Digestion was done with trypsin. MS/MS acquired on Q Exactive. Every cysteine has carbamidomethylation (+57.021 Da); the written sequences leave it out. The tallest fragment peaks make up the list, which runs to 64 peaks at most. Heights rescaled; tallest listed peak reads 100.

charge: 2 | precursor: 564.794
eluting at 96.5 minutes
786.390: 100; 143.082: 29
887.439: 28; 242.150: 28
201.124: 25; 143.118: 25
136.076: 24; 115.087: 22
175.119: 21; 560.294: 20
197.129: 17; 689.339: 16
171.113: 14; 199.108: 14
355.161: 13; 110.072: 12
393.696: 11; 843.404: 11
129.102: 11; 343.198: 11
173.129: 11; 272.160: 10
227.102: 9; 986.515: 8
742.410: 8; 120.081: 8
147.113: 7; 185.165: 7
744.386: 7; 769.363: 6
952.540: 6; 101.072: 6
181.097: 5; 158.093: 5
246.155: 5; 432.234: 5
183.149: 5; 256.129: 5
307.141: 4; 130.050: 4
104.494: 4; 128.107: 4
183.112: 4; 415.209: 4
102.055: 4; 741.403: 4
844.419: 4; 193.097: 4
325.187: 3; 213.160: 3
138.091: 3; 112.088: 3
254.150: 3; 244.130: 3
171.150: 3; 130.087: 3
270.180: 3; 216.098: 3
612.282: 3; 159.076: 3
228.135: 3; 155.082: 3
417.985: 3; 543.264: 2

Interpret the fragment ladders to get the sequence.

Precursor at m/z 564.794 and 2+, hence neutral mass 1127.573 Da.

y series, read from the C-terminus, starting from water plus a proton (19.018):
y1 175.119: +156.101 = R
y2 246.155: +71.036 = A
y3 432.234: +186.079 = W
y4 560.294: +128.060 = Q
y5 689.339: +129.045 = E
y6 786.390: +97.051 = P
y7 887.439: +101.049 = T
y8 986.515: +99.076 = V
From the last y ion up to MH+: 142.07 = maybe A + A

Take a proton (1.007) as the start and read the b series from the N-terminus:
b2 143.082: +142.075 = maybe A + A
b3 242.150: +99.068 = V
b4 343.198: +101.048 = T

Result: <142.075>VTPEQWAR, incomplete where a mass is shown.

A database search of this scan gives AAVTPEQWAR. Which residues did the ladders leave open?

The gap of 142.075 is AA, calculated 142.074.
Its calculated mass is 1127.572 Da, and the precursor gives 1127.573.

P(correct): 99%
Peak annotations:
101.072 imm Q
102.055 imm E
112.088 imm R-NH3
115.087 a2
143.082 b2
143.118 internal-AV-CO
158.093 y1-NH3
171.113 internal-AV
173.129 internal-VT-CO
175.119 y1
181.097 internal-TP-H2O
183.112 internal-VT-H2O
199.108 internal-TP
201.124 internal-VT
227.102 internal-PE
242.150 b3
246.155 y2
254.150 internal-AVT-H2O
272.160 internal-AVT
325.187 b4-H2O
343.198 b4
355.161 internal-PEQ
393.696 y6(2+)
415.209 y3-NH3
432.234 y3
543.264 y4-NH3
560.294 y4
612.282 internal-PEQWA
689.339 y5
769.363 y6-NH3
786.390 y6
887.439 y7
986.515 y8